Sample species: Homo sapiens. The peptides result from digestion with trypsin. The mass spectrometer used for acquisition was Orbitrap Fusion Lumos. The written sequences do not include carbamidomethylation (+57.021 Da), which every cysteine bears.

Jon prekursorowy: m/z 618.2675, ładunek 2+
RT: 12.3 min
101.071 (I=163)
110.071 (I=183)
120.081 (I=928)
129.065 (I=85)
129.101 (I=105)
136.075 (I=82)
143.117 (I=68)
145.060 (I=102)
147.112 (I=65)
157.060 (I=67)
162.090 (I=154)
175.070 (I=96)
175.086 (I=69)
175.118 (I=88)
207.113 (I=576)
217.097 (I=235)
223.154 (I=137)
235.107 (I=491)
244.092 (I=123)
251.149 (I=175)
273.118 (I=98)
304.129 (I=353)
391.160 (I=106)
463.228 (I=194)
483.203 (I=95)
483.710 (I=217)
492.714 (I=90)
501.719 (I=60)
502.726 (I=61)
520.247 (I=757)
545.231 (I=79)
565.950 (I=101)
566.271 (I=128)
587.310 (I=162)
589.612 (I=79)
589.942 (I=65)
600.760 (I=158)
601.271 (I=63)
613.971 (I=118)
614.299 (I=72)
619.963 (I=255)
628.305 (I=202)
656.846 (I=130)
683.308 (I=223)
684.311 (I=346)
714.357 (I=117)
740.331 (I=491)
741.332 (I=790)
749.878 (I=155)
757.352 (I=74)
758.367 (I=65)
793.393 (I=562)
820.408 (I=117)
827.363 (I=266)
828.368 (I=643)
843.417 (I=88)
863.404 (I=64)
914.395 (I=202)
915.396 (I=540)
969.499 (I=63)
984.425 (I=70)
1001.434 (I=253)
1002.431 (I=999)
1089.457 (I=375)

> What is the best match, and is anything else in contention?
FSSSSGYGGGSSR
Conf.: 0.99

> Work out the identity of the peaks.
F immonium 120.08 | Y immonium 136.08 | y1 175.12 | a2 207.11 | b2-H2O 217.10 | b2 235.11 | b3-H2O 304.13 | b4-H2O 391.16 | y5 463.23 | y6 520.25 | y7 683.31 | y8 740.33 | y9 827.36 | y10 914.40 | y11 1001.43

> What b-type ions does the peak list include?
b2.